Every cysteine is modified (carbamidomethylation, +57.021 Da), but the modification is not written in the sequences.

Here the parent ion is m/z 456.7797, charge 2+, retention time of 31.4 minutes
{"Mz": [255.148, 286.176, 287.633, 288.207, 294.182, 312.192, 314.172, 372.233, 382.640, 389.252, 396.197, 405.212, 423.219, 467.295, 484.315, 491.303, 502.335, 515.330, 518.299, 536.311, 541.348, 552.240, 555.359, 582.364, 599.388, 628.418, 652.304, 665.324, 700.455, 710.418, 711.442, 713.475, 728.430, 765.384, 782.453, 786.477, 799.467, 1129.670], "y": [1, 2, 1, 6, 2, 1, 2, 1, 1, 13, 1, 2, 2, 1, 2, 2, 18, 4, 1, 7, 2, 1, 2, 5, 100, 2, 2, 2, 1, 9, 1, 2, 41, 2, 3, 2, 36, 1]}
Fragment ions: 288.207 is y2 +LR, 389.252 is y3 +T, 502.335 is y4 +L, 599.388 is y5 +P, 728.430 is y6 +E, 799.467 is y7 +A, 314.172 is b3 +LAE, 582.364 is y5-NH3, 710.418 is y6-H2O, 286.176 is a3, 294.182 is internal PLT-H2O, 312.192 is internal PLT
Leading candidate: LAEPLTLR, probability 99%
Elemental formula: C41H73N11O12
Calculated monoisotopic mass: 911.5440 Da
Explained intensity: 83%
Bond coverage: 6 of 7
Neutral mass: 911.545 Da
Residues the ladder does not order: L7-R8

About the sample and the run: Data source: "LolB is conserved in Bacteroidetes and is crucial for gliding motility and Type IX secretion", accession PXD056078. Sample source (organism): Flavobacterium johnsoniae. The digestion used trypsin. Acquisition instrument: timsTOF Pro.